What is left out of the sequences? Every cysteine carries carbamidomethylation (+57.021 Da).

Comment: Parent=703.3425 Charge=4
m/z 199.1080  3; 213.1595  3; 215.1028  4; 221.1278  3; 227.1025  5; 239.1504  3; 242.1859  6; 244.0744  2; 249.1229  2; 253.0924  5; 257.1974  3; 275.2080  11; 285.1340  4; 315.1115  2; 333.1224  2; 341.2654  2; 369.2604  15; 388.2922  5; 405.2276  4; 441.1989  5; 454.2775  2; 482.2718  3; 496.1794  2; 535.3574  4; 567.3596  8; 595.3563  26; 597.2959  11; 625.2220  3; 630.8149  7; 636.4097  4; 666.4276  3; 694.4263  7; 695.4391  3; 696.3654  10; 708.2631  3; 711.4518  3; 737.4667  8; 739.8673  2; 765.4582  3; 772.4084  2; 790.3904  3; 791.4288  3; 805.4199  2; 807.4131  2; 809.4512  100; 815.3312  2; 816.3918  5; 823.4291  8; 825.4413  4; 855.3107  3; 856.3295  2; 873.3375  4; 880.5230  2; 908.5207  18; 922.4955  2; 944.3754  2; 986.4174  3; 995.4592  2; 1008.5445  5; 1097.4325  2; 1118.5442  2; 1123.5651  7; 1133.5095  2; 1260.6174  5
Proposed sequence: none found
Precursor neutral mass: 2809.341 Da

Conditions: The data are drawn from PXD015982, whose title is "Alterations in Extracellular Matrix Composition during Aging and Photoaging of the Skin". The sample material stems from Homo sapiens. Recorded for this sample: material: skin, inner arm (sun-protected); extract: cellular fraction (NaCl/CHAPS). The digest was prepared with trypsin. The measurements were made on LTQ Orbitrap Velos.